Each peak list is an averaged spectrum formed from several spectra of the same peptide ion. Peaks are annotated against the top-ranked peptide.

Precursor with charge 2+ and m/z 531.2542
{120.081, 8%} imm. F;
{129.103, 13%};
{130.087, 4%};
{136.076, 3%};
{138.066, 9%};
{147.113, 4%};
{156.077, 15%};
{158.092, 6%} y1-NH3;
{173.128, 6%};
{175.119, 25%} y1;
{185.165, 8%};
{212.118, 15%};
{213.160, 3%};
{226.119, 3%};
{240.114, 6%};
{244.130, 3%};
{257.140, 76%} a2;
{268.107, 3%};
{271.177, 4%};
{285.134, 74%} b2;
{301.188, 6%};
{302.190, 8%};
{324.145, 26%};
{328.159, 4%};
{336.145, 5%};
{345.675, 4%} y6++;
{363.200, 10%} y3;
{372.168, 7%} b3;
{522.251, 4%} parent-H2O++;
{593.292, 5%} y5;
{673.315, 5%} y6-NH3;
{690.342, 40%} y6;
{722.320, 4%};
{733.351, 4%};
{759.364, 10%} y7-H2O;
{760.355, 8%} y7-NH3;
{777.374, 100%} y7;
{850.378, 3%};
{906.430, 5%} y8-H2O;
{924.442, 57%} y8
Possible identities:
- HFSPTETSR [99%]
Formula: C45H68N14O16
Calculated mass: 1060.4938 Da
Source protein: UDP-N-acetylglucosamine 2-epimerase (wecB, P27828)
Protein's organism: Escherichia coli

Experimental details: Source species: Escherichia coli. The technique used to fragment the peptides was HCD.